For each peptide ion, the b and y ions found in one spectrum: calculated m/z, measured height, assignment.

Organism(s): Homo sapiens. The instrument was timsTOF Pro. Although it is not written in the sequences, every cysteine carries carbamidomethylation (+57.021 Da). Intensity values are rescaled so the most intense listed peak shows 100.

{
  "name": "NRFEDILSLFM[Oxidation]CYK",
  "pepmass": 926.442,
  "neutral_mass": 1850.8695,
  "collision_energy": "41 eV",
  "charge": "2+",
  "mz_array": [310.176, 418.220, 470.207, 547.262, 617.242, 662.289, 764.311, 775.373, 877.395, 888.457, 964.427, 975.489, 1077.511, 1088.573, 1190.595, 1235.642, 1382.677],
  "intensity_array": [73, 27, 55, 20, 42, 100, 64, 21, 55, 23, 42, 25, 73, 59, 36, 24, 45],
  "assignment": ["y_2", "b_3", "y_3", "b_4", "y_4", "b_5", "y_5", "b_6", "y_6", "b_7", "y_7", "b_8", "y_8", "b_9", "y_9", "b_10", "b_11"]
}

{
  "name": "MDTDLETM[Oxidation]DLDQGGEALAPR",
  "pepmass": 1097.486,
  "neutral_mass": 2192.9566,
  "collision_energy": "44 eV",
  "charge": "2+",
  "mz_array": [272.172, 343.209, 456.293, 463.149, 527.330, 576.233, 705.276, 713.394, 770.416, 806.324, 898.474, 1013.501, 1068.386, 1126.585, 1241.612, 1489.695],
  "intensity_array": [96, 67, 58, 88, 69, 85, 15, 41, 100, 30, 75, 44, 14, 60, 59, 40],
  "assignment": ["y_2", "y_3", "y_4", "b_4", "y_5", "b_5", "b_6", "y_7", "y_8", "b_7", "y_9", "y_10", "b_9", "y_11", "y_12", "y_14"]
}

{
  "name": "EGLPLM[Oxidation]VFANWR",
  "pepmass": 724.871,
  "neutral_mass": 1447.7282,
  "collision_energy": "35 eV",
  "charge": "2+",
  "mz_array": [300.155, 361.198, 397.208, 475.241, 510.292, 546.278, 657.328, 693.347, 756.396, 792.415, 903.464, 939.451, 1052.535, 1149.587, 1319.693],
  "intensity_array": [30, 22, 22, 46, 25, 38, 23, 100, 29, 51, 4, 23, 18, 21, 15],
  "assignment": ["b_3", "y_2", "b_4", "y_3", "b_5", "y_4", "b_6", "y_5", "b_7", "y_6", "b_8", "y_7", "y_8", "y_9", "y_11"]
}

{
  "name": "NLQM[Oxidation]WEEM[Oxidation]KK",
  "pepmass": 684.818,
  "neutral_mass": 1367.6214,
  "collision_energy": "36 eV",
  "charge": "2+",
  "mz_array": [228.134, 275.208, 356.193, 422.243, 503.228, 551.286, 680.328, 689.308, 818.350, 866.408, 947.393, 1013.443, 1094.428, 1141.502, 1254.586],
  "intensity_array": [44, 40, 100, 54, 48, 63, 53, 8, 36, 44, 29, 36, 40, 62, 50],
  "assignment": ["b_2", "y_2", "b_3", "y_3", "b_4", "y_4", "y_5", "b_5", "b_6", "y_6", "b_7", "y_7", "b_8", "y_8", "y_9"]
}